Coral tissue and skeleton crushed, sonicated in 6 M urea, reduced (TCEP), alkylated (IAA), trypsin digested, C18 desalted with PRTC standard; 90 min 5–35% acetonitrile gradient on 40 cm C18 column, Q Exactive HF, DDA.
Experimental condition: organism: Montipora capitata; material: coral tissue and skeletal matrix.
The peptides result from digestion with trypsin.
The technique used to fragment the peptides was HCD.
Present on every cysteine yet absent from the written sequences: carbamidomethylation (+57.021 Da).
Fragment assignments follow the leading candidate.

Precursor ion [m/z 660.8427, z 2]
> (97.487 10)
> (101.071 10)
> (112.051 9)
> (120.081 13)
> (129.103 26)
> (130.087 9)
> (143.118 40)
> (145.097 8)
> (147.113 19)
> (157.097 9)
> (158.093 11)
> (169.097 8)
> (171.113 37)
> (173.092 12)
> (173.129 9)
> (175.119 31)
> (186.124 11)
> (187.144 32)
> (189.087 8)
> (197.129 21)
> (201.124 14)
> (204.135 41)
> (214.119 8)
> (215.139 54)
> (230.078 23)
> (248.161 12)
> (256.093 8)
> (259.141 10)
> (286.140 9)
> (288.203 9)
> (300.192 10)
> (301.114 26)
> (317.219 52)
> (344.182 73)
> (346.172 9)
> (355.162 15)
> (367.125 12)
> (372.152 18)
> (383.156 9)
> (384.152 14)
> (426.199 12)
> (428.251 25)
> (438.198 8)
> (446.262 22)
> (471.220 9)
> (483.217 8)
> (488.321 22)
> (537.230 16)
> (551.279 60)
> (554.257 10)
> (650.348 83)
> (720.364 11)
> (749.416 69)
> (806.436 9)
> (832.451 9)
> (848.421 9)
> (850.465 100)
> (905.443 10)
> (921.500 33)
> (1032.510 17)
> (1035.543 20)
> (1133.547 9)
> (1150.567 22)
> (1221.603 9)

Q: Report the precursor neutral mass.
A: Neutral mass = 2 × (m/z − 1.00728) = 1319.671 Da.

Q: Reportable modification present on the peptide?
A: No reportable modification.

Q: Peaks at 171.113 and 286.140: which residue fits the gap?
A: The observed gap, 115.027, agrees with the residue mass of aspartate (D), 115.027.

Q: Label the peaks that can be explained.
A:
y1 +R	175.119
y5	551.279
y6 +V	650.348
y7 +V	749.416
y8 +T	850.465
y9 +A	921.500
y10 +N	1035.543
y11 +D	1150.567
y12 +A	1221.603
b2 +VA	171.113
b3 +D	286.140
b5 +NA	471.220
y1-17	158.093
y2-17	259.141
y3-17	346.172
y8-18	832.451
y11-17	1133.547
b4-17	383.156
b6-18	554.257
a2	143.118
int. AT-28	145.097
int. AT	173.092
int. TV-28	173.129
int. ST	189.087
int. TV	201.124
int. DN	230.078
int. TVV	300.192
int. ADN	301.114
int. ADNA	372.152

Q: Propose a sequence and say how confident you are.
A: VADNATVVSTSTR [99%]

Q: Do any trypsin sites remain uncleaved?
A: Count: 0.

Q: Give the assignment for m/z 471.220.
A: For m/z 471.220, the assignment is b5: the first 5 residues (VADNA), charge 1+.

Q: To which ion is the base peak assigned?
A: m/z 850.465: y8, the last 8 residues (TVVSTSTR), charge 1+.

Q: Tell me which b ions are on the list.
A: b2, b3 and b5.